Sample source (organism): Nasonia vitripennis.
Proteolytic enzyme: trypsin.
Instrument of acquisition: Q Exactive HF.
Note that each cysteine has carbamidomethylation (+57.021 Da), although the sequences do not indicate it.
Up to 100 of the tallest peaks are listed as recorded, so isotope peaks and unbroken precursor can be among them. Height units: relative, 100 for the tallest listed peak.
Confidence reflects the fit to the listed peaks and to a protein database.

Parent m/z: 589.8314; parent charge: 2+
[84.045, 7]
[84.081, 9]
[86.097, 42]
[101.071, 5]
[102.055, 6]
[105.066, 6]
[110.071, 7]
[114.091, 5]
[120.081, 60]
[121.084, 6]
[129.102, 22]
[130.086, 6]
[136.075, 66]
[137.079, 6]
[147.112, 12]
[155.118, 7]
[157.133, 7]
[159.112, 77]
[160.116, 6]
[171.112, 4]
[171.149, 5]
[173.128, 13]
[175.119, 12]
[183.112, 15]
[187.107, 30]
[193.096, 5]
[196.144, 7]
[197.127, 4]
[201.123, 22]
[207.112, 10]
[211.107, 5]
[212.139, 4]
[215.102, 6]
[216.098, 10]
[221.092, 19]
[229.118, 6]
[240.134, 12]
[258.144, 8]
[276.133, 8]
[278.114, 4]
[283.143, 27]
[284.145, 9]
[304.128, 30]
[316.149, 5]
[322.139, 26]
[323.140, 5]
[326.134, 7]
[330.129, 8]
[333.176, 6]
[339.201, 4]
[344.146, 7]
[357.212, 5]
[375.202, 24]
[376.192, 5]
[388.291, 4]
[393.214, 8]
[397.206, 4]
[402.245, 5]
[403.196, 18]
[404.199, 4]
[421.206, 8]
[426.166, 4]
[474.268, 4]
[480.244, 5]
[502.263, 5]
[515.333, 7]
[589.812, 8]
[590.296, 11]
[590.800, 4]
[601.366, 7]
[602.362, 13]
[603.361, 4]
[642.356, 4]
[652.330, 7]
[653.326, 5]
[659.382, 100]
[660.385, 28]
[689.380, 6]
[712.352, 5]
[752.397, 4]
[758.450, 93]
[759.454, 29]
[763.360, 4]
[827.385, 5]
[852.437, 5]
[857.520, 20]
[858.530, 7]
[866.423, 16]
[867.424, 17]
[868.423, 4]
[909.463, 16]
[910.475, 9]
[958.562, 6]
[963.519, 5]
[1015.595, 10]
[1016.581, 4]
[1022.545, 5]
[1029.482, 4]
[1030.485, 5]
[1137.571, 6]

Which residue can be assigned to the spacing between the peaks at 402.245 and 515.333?
The gap equals 113.088 and corresponds to leucine or isoleucine (L/I), which has a residue mass of 113.084.

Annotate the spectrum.
- y1 +R, 175.12
- y3 +LN, 402.25
- y4 +L, 515.33
- y5 +S, 602.36
- y6 +G, 659.38
- y7 +V, 758.45
- y8 +V, 857.52
- y9 +T, 958.56
- y10 +G, 1015.60
- b2 +YG, 221.09
- b3 +T, 322.14
- b4 +V, 421.21
- y6-NH3, 642.36
- b3-H2O, 304.13
- b4-H2O, 403.20
- b5-H2O, 502.26
- a2, 193.10
- a4, 393.21
- internal-TV-CO, 173.13
- internal-TV-H2O, 183.11
- internal-TV, 201.12
- internal-GTV-H2O, 240.13
- internal-GTV, 258.14
- internal-GTVV, 357.21
- imm L/I, 86.10
- imm Y, 136.08
- imm Y 13C, 137.08
- b3 13C, 323.14
- b4-H2O 13C, 404.20
- y5 13C, 603.36
- y6 13C, 660.39
- y7 13C, 759.45
- y8 13C, 858.53

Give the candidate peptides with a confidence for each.
YGTVVGSLLNR [99%]
Probable second peptide in the scan: SVEVDVDLGYADDKLK (3+, m/z 589.30): y1 147.11, b2 187.11, b3 316.15, y3 388.29, y6 689.38, y8 909.46, y9 1022.55, y10 1137.57